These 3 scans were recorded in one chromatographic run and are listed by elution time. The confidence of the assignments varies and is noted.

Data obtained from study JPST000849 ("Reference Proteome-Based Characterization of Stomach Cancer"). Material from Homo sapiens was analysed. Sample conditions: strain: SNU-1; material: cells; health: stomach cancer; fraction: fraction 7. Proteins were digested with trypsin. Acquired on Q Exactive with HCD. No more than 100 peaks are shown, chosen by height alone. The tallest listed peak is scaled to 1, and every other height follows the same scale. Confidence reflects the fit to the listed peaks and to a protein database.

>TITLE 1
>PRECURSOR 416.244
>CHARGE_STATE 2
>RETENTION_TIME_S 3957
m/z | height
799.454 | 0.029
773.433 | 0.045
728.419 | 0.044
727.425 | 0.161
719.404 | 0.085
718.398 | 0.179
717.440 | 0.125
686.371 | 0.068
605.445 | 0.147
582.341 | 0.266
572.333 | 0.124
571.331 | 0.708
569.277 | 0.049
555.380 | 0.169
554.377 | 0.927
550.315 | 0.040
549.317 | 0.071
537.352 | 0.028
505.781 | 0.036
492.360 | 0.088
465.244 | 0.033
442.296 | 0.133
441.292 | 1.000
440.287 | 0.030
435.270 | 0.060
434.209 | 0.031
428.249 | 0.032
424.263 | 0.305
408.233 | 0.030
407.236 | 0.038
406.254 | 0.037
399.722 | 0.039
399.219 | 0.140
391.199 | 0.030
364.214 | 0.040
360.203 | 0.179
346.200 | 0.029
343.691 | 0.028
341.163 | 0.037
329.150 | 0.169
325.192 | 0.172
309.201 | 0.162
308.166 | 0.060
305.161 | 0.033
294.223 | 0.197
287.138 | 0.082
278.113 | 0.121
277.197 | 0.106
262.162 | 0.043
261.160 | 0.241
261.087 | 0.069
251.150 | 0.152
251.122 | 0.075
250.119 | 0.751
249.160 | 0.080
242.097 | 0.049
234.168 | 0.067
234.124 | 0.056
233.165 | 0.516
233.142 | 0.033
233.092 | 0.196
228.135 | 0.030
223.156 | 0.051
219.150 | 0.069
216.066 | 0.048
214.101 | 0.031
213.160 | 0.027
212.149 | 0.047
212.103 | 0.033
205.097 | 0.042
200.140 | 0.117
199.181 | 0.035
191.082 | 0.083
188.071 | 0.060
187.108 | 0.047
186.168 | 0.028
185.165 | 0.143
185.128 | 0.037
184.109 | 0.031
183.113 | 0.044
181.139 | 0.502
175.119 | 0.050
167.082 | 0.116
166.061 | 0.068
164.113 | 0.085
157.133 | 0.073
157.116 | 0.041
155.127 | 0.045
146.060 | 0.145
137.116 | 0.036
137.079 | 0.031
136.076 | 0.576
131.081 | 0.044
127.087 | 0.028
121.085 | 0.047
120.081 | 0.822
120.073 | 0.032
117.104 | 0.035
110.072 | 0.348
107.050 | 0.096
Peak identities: 181.139 (y_1) | 325.192 (y_3) | 424.263 (y_4) | 571.331 (y_5) | 718.398 (y_6) | 261.160 (b_2) | 408.233 (b_3) | 164.113 (y_1-NH3) | 308.166 (y_3-NH3) | 406.254 (y_4-H2O) | 233.165 (a_2) | 407.236 (precursor-H2O++) | 391.199 (internal-FVGS) | 120.081 (immonium F) | 121.085 (immonium F 13C) | 234.168 (a_2 13C) | 262.162 (b_2 13C) | 572.333 (y_5 13C) | 719.404 (y_6 13C)
Matches:
1. LFFVGSR(+6) (0.99)
PTMs: a heavy SILAC label on R7; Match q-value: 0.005; Observed mass: 830.473 Da

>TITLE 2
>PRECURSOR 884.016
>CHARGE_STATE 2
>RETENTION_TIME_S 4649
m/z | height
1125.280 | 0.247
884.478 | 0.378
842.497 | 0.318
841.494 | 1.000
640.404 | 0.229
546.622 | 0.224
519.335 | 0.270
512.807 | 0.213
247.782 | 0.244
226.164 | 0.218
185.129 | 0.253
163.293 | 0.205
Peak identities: 519.335 (y_5) | 841.494 (y_8) | 185.129 (b_2) | 842.497 (y_8 13C)
Matches:
1. IAVSNIVTQPPQPGAIR(+6) (0.60)
Observed mass: 1766.017 Da

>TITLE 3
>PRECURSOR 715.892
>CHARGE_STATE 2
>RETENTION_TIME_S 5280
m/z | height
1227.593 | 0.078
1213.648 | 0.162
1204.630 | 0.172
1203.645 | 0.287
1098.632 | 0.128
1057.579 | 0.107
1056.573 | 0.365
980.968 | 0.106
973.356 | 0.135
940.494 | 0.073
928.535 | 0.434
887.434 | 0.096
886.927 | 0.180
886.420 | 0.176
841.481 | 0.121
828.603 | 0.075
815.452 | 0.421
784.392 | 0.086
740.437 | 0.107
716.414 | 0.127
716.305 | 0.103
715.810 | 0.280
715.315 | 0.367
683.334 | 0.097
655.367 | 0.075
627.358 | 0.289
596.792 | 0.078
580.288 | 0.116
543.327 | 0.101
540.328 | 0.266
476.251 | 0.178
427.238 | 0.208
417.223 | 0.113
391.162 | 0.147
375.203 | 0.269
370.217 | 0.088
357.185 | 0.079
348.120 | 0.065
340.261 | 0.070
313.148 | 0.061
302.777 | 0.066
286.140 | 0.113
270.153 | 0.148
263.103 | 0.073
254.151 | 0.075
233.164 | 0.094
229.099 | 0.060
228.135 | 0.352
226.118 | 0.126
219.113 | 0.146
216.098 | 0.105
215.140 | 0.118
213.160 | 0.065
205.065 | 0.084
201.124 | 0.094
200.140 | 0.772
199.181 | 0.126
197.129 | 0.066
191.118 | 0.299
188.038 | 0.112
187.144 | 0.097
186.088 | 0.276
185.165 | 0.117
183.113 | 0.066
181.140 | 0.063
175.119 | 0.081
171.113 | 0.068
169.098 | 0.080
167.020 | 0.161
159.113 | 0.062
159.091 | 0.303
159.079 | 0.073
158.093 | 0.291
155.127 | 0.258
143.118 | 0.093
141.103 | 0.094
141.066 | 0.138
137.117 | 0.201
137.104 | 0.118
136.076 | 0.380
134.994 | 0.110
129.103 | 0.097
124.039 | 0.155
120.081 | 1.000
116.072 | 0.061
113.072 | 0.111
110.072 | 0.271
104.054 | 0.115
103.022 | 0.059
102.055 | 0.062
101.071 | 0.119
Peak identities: 155.127 (y_1) | 370.217 (y_3) | 427.238 (y_4) | 540.328 (y_5) | 627.358 (y_6) | 740.437 (y_7) | 841.481 (y_8) | 1056.573 (y_10) | 1203.645 (y_11) | 228.135 (b_2) | 375.203 (b_3) | 137.117 (y_1-H2O) | 200.140 (a_2) | 476.251 (internal-LFSQ) | 101.071 (immonium Q) | 120.081 (immonium F) | 1057.579 (y_10 13C)
Matches:
1. NLFSQTLSLGSQK(+8) (0.99)
PTMs: a heavy SILAC label on K13; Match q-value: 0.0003; From protein: NAD-dependent protein deacetylase sirtuin-2 (SIRT2, Q8IXJ6); Residues: 43-55; Observed mass: 1429.769 Da